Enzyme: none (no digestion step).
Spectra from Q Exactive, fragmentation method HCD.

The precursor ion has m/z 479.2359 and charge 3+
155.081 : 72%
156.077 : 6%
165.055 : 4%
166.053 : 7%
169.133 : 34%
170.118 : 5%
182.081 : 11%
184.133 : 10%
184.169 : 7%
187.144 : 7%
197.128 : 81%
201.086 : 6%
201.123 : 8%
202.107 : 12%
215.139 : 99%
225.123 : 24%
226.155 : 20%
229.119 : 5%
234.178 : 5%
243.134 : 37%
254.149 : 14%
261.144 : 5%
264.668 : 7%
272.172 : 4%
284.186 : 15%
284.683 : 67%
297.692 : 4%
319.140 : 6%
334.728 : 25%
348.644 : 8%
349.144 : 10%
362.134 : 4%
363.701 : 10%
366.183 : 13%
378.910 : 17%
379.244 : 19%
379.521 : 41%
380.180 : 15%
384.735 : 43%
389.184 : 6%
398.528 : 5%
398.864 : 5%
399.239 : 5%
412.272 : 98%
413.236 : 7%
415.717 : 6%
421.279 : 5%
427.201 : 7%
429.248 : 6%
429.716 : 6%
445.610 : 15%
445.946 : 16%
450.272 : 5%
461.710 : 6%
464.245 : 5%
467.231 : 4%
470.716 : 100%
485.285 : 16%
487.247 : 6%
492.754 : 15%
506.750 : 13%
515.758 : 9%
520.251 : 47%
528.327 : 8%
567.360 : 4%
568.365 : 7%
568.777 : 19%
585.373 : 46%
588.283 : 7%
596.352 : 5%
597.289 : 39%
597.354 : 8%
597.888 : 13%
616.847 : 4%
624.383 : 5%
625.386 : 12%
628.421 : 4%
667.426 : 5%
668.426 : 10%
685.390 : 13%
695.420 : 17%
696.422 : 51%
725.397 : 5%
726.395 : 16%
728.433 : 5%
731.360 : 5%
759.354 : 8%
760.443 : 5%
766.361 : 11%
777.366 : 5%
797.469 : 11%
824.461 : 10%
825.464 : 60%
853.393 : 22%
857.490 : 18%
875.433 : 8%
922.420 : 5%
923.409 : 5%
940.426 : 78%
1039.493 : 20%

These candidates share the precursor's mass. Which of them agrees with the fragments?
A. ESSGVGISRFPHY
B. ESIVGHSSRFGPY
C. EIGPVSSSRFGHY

Pick C, EIGPVSSSRFGHY.

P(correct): 99%
Assigned peaks:
  182.081 y1
  215.139 a2
  225.123 b2-H2O
  243.134 b2
  254.149 internal GPV
  319.140 y2
  379.521 y10+++
  398.528 y11+++
  398.864 y11+++ iso1
  427.201 y7++
  461.710 y8-H2O++
  470.716 y8++
  520.251 y9++
  568.777 y10++
  588.283 y11-H2O++
  597.289 y11++
  766.361 y6
  853.393 y7
  922.420 y8-H2O
  940.426 y8
  1039.493 y9